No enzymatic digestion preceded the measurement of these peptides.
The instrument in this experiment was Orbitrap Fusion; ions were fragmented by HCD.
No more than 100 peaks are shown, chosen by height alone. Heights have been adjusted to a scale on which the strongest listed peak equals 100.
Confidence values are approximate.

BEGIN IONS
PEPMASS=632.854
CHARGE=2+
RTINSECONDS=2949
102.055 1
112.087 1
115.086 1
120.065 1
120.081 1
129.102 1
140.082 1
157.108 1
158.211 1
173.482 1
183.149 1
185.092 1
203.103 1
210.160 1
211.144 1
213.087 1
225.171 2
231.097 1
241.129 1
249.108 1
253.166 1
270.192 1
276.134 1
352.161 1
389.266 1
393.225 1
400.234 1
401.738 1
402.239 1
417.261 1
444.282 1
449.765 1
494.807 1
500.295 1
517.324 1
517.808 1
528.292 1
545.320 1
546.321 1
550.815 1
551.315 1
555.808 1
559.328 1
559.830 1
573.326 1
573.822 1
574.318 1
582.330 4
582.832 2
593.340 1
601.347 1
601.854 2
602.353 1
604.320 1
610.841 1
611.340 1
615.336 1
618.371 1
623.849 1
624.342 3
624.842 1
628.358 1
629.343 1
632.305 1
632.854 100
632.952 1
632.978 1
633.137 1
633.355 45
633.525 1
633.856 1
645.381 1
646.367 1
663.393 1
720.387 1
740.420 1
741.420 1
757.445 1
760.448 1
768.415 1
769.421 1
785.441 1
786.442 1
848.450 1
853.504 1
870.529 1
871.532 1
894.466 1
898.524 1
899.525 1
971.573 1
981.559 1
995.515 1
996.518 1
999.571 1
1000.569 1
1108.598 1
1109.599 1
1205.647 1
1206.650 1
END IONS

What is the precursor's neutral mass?
1263.693 Da, which is the difference m/z − 1.00728 multiplied by 2.

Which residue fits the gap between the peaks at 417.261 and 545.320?
Spacing 128.059 -> glutamine (Q), residue mass 128.059.

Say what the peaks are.
102.055: y1-H2O
112.087: imm R-NH3
120.065: y1
120.081: imm F
231.097: y2-H2O
249.108: y2
253.166: b2-NH3
270.192: b2
276.134: internal FQ
389.266: a3
393.225: b6-NH3^2
400.234: b3-NH3
401.738: b6^2
402.239: b6^2 iso1
417.261: b3
449.765: b7-NH3^2
500.295: b8-NH3^2
517.324: a4
528.292: b4-NH3
545.320: b4
546.321: b4 iso1
573.326: b9^2
573.822: b9^2 iso1
574.318: b9^2 iso2
618.371: a5
623.849: parent-H2O^2
624.342: parent-NH3^2
624.842: parent-NH3^2 iso1
628.358: b5-H2O
629.343: b5-NH3
632.854: parent^2
646.367: b5
720.387: y6
785.441: b6-NH3
786.442: b6-NH3 iso1
848.450: y7
898.524: b7-NH3
899.525: b7-NH3 iso1
995.515: y8
996.518: y8 iso1
999.571: b8-NH3
1000.569: b8-NH3 iso1
1108.598: y9
1109.599: y9 iso1

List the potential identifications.
RLFQTRLTET - 99%

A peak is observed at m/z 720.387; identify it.
The peak at m/z 720.387 is assigned to y6, which represents the last 6 residues (TRLTET), charge 1+.